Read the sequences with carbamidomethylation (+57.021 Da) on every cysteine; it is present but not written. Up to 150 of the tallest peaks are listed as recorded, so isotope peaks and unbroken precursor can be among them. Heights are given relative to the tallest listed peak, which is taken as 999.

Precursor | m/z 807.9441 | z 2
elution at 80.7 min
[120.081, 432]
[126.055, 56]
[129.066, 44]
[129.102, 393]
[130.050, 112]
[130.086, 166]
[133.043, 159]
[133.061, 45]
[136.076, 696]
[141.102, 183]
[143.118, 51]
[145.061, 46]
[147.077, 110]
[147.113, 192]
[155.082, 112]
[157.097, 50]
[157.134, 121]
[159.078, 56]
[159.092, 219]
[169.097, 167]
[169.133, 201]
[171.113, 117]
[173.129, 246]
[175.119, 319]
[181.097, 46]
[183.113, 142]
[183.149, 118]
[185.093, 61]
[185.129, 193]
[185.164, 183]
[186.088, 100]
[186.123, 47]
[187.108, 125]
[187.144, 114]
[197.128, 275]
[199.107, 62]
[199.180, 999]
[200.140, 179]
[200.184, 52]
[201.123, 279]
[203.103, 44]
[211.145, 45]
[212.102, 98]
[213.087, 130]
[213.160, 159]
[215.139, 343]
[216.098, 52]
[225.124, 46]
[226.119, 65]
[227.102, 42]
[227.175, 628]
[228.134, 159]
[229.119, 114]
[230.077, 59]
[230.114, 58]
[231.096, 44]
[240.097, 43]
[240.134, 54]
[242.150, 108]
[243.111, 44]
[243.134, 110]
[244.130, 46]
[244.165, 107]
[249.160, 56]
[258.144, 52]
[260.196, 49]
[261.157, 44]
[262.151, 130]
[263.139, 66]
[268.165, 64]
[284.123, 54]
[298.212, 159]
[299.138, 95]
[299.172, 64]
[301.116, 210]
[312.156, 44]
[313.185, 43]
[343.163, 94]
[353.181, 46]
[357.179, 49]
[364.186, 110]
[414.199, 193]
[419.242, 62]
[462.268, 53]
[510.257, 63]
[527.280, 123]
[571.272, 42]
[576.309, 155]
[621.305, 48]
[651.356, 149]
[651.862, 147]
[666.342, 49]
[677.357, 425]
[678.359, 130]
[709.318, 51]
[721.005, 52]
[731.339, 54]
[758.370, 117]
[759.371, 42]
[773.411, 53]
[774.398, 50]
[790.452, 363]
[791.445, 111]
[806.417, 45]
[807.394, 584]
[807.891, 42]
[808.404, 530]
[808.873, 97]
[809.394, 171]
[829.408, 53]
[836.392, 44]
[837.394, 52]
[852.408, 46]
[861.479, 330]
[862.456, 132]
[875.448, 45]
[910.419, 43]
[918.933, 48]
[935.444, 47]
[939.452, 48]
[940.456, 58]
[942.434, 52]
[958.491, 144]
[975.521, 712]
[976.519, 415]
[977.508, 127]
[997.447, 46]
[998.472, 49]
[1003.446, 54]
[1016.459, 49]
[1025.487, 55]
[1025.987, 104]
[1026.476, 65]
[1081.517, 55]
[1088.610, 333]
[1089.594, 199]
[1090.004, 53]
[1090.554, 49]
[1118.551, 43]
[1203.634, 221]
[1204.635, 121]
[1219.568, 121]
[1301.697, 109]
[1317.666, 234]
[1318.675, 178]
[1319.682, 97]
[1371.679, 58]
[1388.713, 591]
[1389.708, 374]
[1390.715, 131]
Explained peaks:
175.12	y1
199.18	a2
200.18	a2 M+1
227.18	b2
262.15	y2
298.21	b3
299.17	int. IAN
301.12	int. AND
343.16	int. NDL
414.20	int. IAND
462.27	y4
510.26	b5-NH3
527.28	b5
576.31	y5
677.36	y6
678.36	y6 M+1
773.41	y7-NH3
861.48	y8
958.49	y9-NH3
975.52	y9
976.52	y9 M+1
1088.61	y10
1203.63	y11
1204.64	y11 M+1
1317.67	y12
1318.68	y12 M+1
1319.68	y12 M+2
1371.68	y13-NH3
1388.71	y13
1389.71	y13 M+1
1390.72	y13 M+2
Best hit: IIANDLNALTNSISR
Confidence in the match: very strong
Modified residues: none
Chemical formula: C68H119N21O24
Monoisotopic mass: 1613.8737 Da
Mass error: -0.0 ppm
Intensity explained: 37%
Bonds covered: 11 of 14
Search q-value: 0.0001
Organism: Giardia intestinalis
Measured neutral mass: 1613.874 Da
Order not fixed by the main ion series: A8-L9, S12-I13

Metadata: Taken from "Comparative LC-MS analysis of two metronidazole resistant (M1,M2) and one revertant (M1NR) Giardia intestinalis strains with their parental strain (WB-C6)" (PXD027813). The sample material stems from Giardia lamblia ATCC 50803. Experimental condition: material: trophozoite cells; medium: TYI-S-33; strain: WB-C6; genotype: parental, metronidazole sensitive. Protease for the digest: trypsin. Instrument: Q Exactive Plus; fragmentation: HCD.